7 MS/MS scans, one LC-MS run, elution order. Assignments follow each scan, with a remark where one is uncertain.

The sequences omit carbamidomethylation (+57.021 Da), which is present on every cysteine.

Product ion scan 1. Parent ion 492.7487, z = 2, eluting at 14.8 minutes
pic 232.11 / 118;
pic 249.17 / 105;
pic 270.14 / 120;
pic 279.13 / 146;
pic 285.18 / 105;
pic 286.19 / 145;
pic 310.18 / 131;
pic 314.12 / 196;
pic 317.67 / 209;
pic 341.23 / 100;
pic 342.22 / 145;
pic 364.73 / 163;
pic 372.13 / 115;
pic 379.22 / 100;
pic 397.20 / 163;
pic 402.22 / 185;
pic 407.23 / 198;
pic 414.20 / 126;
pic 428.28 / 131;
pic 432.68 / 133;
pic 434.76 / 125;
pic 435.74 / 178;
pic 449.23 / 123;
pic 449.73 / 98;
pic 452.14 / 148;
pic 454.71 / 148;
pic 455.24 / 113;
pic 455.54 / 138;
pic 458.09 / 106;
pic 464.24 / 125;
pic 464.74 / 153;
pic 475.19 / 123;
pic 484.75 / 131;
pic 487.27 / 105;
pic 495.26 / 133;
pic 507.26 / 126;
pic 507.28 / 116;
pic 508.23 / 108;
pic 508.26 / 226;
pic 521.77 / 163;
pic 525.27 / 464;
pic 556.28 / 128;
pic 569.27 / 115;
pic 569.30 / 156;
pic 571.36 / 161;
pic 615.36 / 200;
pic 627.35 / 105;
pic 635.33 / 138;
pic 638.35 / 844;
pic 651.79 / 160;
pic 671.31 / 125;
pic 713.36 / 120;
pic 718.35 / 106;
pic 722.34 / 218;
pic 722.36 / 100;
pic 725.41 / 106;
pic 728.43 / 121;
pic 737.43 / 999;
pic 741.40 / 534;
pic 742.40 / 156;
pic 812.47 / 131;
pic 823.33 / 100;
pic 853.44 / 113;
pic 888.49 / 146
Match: SCVIQSYK
Estimated confidence: high, 99%
Share of listed intensity explained: 17%
Peaks accounted for: 310.18 is y2; 397.20 is y3; 449.23 is y7++; 507.26 is y4-H2O; 525.27 is y4; 638.35 is y5

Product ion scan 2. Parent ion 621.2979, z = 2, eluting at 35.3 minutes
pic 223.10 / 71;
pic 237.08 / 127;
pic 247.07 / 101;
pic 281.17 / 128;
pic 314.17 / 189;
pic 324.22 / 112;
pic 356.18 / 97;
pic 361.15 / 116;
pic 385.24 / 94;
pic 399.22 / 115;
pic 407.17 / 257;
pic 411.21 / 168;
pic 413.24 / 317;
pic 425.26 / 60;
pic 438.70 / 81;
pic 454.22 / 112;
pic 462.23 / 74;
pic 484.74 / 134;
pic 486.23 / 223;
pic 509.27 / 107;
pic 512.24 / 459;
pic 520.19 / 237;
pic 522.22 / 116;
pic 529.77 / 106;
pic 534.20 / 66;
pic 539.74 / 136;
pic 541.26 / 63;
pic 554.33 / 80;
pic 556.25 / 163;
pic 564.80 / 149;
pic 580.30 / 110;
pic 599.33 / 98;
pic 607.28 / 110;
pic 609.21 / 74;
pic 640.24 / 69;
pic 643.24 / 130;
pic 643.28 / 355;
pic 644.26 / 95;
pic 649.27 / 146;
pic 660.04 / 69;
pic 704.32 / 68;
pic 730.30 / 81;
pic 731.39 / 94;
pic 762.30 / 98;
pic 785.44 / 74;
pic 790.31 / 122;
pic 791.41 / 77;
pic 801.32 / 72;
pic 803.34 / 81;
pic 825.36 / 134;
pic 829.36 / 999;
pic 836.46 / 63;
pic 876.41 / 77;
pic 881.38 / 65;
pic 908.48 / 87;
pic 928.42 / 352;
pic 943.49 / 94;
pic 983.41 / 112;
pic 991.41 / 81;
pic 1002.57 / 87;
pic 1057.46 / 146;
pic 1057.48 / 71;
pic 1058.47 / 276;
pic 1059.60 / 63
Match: LAEVWMDSYK
Estimated confidence: high, 99%
Share of listed intensity explained: 34%
Peaks accounted for: 413.24 is b4; 486.23 is int(AEVW); 512.24 is y4; 520.19 is int(WMDS); 643.28 is y5; 829.36 is y6; 928.42 is y7; 1057.46 is y8

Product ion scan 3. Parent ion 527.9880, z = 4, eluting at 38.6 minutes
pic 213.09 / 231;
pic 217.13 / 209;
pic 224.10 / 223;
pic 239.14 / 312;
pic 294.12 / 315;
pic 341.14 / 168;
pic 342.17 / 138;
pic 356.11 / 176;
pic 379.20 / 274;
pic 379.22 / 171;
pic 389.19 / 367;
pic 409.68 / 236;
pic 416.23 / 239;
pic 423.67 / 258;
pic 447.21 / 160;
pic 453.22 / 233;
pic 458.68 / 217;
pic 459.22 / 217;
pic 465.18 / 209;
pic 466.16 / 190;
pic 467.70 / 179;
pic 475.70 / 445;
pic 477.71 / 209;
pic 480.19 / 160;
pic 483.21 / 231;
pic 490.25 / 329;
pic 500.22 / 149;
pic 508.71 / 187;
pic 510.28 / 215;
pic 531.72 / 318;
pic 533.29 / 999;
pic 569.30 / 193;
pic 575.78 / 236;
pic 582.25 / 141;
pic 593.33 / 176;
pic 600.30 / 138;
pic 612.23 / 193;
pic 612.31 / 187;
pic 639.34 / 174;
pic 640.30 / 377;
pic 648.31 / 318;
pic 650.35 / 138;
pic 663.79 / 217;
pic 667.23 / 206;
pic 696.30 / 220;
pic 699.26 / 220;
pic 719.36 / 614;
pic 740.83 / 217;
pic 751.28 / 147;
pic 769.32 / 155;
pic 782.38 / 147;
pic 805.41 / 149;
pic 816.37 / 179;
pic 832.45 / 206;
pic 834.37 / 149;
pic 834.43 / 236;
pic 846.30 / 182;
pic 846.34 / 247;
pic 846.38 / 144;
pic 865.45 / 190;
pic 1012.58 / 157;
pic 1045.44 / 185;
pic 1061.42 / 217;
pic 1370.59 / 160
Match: YAQHWCSQLTDADGPFGR
Estimated confidence: fairly high, 90%
Share of listed intensity explained: 26%
Organism: Homo sapiens
Peaks accounted for: 379.20 is y3; 423.67 is b6++; 459.22 is y9-H2O++; 500.22 is b4; 533.29 is y5; 612.23 is int(QHWC); 648.31 is y6; 719.36 is y7; 816.37 is y8-H2O; 834.37 is y8; 846.34 is b6; 1061.42 is b8

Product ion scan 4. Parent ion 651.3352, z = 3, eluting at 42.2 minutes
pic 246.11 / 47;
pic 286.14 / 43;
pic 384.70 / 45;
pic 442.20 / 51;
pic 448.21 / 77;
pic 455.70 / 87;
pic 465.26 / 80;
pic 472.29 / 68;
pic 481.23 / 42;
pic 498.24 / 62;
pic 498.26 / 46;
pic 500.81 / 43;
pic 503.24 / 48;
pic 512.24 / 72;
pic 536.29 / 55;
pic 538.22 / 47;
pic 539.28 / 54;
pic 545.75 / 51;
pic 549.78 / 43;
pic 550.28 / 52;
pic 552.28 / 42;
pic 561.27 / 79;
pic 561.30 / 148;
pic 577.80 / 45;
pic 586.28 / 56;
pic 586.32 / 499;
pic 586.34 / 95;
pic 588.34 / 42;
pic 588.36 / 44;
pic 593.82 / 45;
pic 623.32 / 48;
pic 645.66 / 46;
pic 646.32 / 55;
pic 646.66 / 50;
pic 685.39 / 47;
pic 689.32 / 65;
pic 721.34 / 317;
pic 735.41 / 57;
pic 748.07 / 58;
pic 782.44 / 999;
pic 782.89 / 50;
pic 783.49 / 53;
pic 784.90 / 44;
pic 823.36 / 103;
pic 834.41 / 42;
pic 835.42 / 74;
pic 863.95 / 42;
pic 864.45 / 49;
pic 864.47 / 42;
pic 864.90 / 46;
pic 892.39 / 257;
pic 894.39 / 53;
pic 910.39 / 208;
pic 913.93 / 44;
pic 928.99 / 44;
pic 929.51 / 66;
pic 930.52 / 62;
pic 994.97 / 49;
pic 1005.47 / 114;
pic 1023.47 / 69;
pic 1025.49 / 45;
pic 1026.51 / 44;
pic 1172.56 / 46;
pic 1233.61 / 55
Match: GDLVHDDASIFPVPSASPK
Estimated confidence: fairly high, 90%
Share of listed intensity explained: 49%
Organism: Homo sapiens
Peaks accounted for: 246.11 is int(SAS); 286.14 is b3; 455.70 is b9++; 465.26 is y9++; 503.24 is b10-H2O++; 512.24 is b10++; 586.32 is y6; 645.66 is parent-NH3+++; 685.39 is y7; 782.44 is y8; 823.36 is b8; 892.39 is b9-H2O; 910.39 is b9; 929.51 is y9; 1005.47 is b10-H2O; 1023.47 is b10

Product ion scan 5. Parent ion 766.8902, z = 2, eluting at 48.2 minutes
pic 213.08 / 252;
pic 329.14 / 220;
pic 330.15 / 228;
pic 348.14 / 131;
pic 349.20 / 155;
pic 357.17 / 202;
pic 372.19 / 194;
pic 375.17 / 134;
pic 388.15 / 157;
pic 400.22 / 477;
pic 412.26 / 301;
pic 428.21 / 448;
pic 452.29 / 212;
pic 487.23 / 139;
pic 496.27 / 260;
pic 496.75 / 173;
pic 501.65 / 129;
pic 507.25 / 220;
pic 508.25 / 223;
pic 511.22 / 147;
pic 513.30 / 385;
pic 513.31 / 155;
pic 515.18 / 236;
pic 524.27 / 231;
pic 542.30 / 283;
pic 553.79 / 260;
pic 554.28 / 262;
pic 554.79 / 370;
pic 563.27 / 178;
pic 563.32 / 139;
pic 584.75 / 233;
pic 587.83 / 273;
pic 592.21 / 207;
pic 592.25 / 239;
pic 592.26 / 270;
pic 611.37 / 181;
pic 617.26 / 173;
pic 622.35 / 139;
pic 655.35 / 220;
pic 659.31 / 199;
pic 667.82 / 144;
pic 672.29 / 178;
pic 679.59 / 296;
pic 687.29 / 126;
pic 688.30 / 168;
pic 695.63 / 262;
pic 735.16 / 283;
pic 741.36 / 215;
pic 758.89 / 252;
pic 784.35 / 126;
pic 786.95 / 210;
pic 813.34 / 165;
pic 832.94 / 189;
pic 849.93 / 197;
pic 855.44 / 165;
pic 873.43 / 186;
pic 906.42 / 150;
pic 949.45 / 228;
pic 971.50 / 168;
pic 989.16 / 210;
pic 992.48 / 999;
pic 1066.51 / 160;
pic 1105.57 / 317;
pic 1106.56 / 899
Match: LANELPDWFQTAK
Estimated confidence: very low, 35%
Peaks accounted for: 400.22 is a4; 428.21 is b4; 496.75 is y8++; 524.27 is b5-NH3; 992.48 is y8; 1105.57 is y9

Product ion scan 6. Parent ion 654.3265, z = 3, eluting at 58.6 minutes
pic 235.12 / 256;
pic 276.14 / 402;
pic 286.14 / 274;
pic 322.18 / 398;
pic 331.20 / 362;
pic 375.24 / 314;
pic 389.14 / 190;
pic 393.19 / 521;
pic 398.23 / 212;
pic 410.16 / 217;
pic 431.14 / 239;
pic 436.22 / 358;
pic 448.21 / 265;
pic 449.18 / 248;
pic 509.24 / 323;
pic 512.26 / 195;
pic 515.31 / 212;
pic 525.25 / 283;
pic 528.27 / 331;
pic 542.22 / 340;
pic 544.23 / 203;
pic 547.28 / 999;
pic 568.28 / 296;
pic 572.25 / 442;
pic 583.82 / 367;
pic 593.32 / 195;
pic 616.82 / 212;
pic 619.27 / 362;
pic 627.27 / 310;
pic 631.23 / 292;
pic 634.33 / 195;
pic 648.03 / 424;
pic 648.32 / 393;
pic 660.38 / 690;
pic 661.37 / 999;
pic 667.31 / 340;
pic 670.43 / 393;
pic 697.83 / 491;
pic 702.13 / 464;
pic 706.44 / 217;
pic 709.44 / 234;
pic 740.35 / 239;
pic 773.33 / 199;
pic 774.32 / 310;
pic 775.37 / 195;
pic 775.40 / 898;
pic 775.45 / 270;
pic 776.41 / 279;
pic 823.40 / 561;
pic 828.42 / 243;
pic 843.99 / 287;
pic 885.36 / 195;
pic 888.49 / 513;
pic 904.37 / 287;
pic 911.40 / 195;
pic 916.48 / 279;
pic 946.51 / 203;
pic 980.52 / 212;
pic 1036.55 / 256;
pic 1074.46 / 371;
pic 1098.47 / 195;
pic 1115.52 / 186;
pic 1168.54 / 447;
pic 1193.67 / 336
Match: ADFPVDEELGLDLGDLSR
Estimated confidence: fairly high, 90%
Share of listed intensity explained: 23%
Organism: Homo sapiens
Peaks accounted for: 375.24 is y3; 547.28 is y5; 627.27 is b6-H2O; 648.32 is parent-H2O+++; 660.38 is y6; 774.32 is b7; 775.40 is y7; 885.36 is b8-H2O; 888.49 is y8; 1168.54 is b11-H2O

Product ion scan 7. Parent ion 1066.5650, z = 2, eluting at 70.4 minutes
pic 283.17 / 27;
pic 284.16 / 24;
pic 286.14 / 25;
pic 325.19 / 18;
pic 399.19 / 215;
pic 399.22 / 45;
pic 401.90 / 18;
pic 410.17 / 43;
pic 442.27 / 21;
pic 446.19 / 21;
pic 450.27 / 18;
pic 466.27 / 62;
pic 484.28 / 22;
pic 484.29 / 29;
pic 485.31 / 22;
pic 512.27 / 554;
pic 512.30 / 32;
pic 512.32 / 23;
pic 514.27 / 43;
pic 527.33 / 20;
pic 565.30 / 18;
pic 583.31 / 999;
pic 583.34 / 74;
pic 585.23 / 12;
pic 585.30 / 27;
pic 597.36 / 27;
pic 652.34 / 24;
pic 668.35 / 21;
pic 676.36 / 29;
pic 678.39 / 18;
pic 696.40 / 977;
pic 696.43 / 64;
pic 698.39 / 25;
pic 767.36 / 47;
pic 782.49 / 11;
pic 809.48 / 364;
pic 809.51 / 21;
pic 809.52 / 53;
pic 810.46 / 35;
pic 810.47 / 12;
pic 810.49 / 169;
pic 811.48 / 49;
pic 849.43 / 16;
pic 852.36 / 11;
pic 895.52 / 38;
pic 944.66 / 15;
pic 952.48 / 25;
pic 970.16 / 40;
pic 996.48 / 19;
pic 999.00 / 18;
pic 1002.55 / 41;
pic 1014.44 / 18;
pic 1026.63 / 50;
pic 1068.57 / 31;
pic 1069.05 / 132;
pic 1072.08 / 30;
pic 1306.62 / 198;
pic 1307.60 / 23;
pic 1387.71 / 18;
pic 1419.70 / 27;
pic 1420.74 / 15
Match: ELM[Oxidation]QEQVHVLGVGLAVHEK
Estimated confidence: very low, 30%
Peaks accounted for: 512.27 is y4; 565.30 is y5-H2O; 583.31 is y5; 678.39 is y6-H2O; 696.40 is y6; 1419.70 is b13-NH3

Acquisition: Organisms in this study: Homo sapiens and Sus scrofa domesticus. Proteins were proteolysed with trypsin. Mass spectrometer: Bruker Daltonics timsTOF series.